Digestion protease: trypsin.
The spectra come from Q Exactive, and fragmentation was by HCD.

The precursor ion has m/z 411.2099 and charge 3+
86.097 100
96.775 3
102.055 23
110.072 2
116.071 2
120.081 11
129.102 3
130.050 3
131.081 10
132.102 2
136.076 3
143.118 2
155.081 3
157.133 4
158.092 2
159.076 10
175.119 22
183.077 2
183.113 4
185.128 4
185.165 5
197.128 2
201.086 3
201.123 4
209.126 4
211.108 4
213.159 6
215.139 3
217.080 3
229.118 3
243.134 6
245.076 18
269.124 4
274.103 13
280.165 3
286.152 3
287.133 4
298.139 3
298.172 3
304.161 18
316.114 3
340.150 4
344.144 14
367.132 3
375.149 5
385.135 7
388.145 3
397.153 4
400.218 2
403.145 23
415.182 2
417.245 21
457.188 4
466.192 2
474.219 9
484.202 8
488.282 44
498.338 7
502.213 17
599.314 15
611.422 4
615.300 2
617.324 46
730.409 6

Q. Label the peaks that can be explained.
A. L/I immonium 86.097, E immonium 102.055, a2 131.081, internal-AL-CO 157.133, y1-NH3 158.092, b2 159.076, y1 175.119, internal-EA-H2O 183.077, internal-AL 185.128, internal-VI-CO 185.165, internal-EA 201.086, internal-EV-CO 201.123, y3^2 209.126, internal-EV-H2O 211.108, internal-VI 213.159, internal-IE-CO 215.139, internal-DE-CO 217.080, internal-EV 229.118, internal-IE 243.134, internal-DE 245.076, b3 274.103, y2-H2O 286.152, y2-NH3 287.133, y2 304.161, internal-ADE 316.114, internal-DEV 344.144, a4 375.149, b4-H2O 385.135, y3-NH3 400.218, b4 403.145, internal-ADEV 415.182, y3 417.245, a5 474.219, b5-H2O 484.202, y4 488.282, b5 502.213, y5-H2O 599.314, b6 615.300, y5 617.324, y6 730.409

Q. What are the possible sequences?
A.
1. SADEVIEALER - almost certain, 99%

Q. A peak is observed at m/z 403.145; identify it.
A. m/z 403.145 is due to b4, that is, the first 4 residues (SADE), charge 1+.